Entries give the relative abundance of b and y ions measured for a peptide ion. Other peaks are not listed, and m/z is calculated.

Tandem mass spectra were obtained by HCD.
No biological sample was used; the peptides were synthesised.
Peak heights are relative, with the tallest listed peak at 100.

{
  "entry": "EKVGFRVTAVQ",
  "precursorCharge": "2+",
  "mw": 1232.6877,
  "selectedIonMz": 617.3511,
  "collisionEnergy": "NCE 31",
  "ms2": [[147.076, 100.0, "y1"], [246.145, 32.0, "y2"], [258.145, 13.0, "b2"], [357.213, 34.0, "b3"], [494.782, 15.0, "b9(2+)"], [544.317, 26.0, "b10(2+)"], [552.830, 17.0, "y10(2+)"], [820.468, 9.0, "y7"], [877.489, 79.0, "y8"], [917.520, 10.0, "b8"], [976.557, 89.0, "y9"], [988.557, 30.0, "b9"], [1087.626, 65.0, "b10"]]
}

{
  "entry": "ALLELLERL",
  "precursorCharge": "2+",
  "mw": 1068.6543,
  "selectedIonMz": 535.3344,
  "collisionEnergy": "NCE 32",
  "ms2": [[132.102, 2.0, "y1"], [185.128, 52.0, "b2"], [288.203, 10.0, "y2"], [298.213, 13.0, "b3"], [417.246, 22.0, "y3"], [427.255, 10.0, "b4"], [443.274, 3.0, "y7(2+)"], [530.330, 48.0, "y4"], [540.339, 3.0, "b5"], [643.414, 81.0, "y5"], [772.456, 100.0, "y6"], [885.540, 86.0, "y7"], [938.567, 2.0, "b8"], [998.624, 2.0, "y8"]]
}

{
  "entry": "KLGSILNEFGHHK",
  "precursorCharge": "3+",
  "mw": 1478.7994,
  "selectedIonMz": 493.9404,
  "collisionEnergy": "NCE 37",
  "ms2": [[147.113, 28.3, "y1"], [239.630, 5.0, "y4(2+)"], [242.186, 13.3, "b2"], [284.172, 100.0, "y2"], [299.208, 8.3, "b3"], [313.164, 15.0, "y5(2+)"], [377.685, 1.7, "y6(2+)"], [386.240, 16.7, "b4"], [421.231, 28.3, "y3"], [428.250, 3.3, "b8(2+)"], [434.707, 6.7, "y7(2+)"], [478.252, 65.0, "y4"], [491.249, 6.7, "y8(2+)"], [499.324, 96.7, "b5"], [547.791, 1.7, "y9(2+)"], [612.408, 35.0, "b6"], [619.817, 5.0, "y11(2+)"], [625.320, 68.3, "y5"], [667.354, 1.7, "b12(2+)"], [676.359, 3.3, "y12(2+)"], [726.451, 21.7, "b7"], [754.363, 30.0, "y6"], [855.493, 10.0, "b8"], [868.406, 58.3, "y7"], [981.490, 25.0, "y8"], [1094.574, 3.3, "y9"], [1238.628, 1.7, "y11"]]
}

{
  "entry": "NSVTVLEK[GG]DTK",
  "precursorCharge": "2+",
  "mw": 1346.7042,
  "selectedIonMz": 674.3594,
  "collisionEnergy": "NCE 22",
  "ms2": [[147.113, 7.0, "y1"], [202.082, 18.0, "b2"], [248.160, 13.0, "y2"], [301.151, 37.0, "b3"], [363.187, 8.0, "y3"], [402.198, 17.0, "b4"], [501.267, 10.0, "b5"], [524.288, 5.0, "y8(2+)"], [605.325, 13.0, "y4"], [614.351, 7.0, "b6"], [617.338, 21.0, "y10(2+)"], [734.368, 34.0, "y5"], [743.393, 4.0, "b7"], [847.452, 58.0, "y6"], [946.520, 31.0, "y7"], [985.531, 5.0, "b8"], [1047.568, 100.0, "y8"], [1100.558, 11.0, "b9"], [1201.606, 6.0, "b10"]]
}

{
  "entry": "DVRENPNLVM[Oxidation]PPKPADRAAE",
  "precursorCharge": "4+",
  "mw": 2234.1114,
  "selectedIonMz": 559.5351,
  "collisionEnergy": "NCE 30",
  "ms2": [[215.103, 2.0, "b2"], [307.648, 5.0, "b5(2+)"], [351.189, 3.0, "y10(3+)"], [356.175, 6.0, "b6(2+)"], [365.180, 3.0, "y7(2+)"], [400.201, 6.0, "y11(3+)"], [413.196, 8.0, "b7(2+)"], [429.227, 2.0, "y8(2+)"], [433.224, 3.0, "y12(3+)"], [446.236, 3.0, "y4"], [469.738, 6.0, "b8(2+)"], [477.754, 8.0, "y9(2+)"], [500.246, 6.0, "b4"], [526.280, 85.0, "y10(2+)"], [535.280, 3.0, "b14(3+)"], [541.284, 37.0, "y15(3+)"], [599.798, 68.0, "y11(2+)"], [614.289, 100.0, "b5"], [649.332, 51.0, "y12(2+)"], [705.874, 45.0, "y13(2+)"], [707.369, 3.0, "y19(3+)"], [711.342, 15.0, "b6"], [729.353, 20.0, "y7"], [762.896, 15.0, "y14(2+)"], [825.385, 18.0, "b7"], [938.469, 5.0, "b8"], [954.500, 7.0, "y9"], [1051.553, 18.0, "y10"]]
}

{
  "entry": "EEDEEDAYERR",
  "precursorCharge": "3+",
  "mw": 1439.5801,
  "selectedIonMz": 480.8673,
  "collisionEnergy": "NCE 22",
  "ms2": [[166.114, 1.0, "y2(2+)"], [259.092, 3.0, "b2"], [312.167, 3.0, "y4(2+)"], [331.220, 2.0, "y2"], [347.685, 10.0, "y5(2+)"], [374.119, 1.0, "b3"], [405.199, 23.0, "y6(2+)"], [469.720, 53.0, "y7(2+)"], [534.241, 31.0, "y8(2+)"], [591.755, 100.0, "y9(2+)"], [656.276, 6.0, "y10(2+)"]]
}

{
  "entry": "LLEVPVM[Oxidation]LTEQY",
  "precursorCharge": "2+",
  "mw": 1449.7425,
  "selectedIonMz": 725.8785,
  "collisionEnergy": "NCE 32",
  "ms2": [[182.081, 40.0, "y1"], [227.175, 93.0, "b2"], [310.140, 20.0, "y2"], [356.218, 100.0, "b3"], [439.182, 3.0, "y3"], [455.286, 17.0, "b4"], [552.339, 8.0, "b5"], [651.408, 6.0, "b6"], [653.314, 3.0, "y5"], [798.443, 11.0, "b7"], [911.527, 5.0, "b8"], [996.471, 14.0, "y8"], [1012.575, 2.0, "b9"], [1095.539, 3.0, "y9"]]
}

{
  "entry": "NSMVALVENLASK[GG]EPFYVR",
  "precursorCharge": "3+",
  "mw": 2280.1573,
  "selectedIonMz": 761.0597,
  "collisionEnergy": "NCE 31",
  "ms2": [[175.119, 22.0, "y1"], [202.082, 47.0, "b2"], [274.187, 16.0, "y2"], [333.123, 73.0, "b3"], [432.191, 17.0, "b4"], [437.251, 12.0, "y3"], [503.228, 6.0, "b5"], [570.296, 6.0, "y8(2+)"], [584.319, 6.0, "y4"], [605.814, 5.0, "y9(2+)"], [616.312, 8.0, "b6"], [681.372, 100.0, "y5"], [719.378, 6.0, "y11(2+)"], [783.899, 17.0, "y12(2+)"], [810.414, 43.0, "y6"], [833.433, 24.0, "y13(2+)"], [889.975, 15.0, "y14(2+)"], [925.494, 23.0, "y15(2+)"], [975.028, 10.0, "y16(2+)"], [1052.552, 20.0, "y7"], [1139.584, 56.0, "y8"], [1210.621, 74.0, "y9"], [1323.706, 11.0, "y10"], [1437.749, 10.0, "y11"]]
}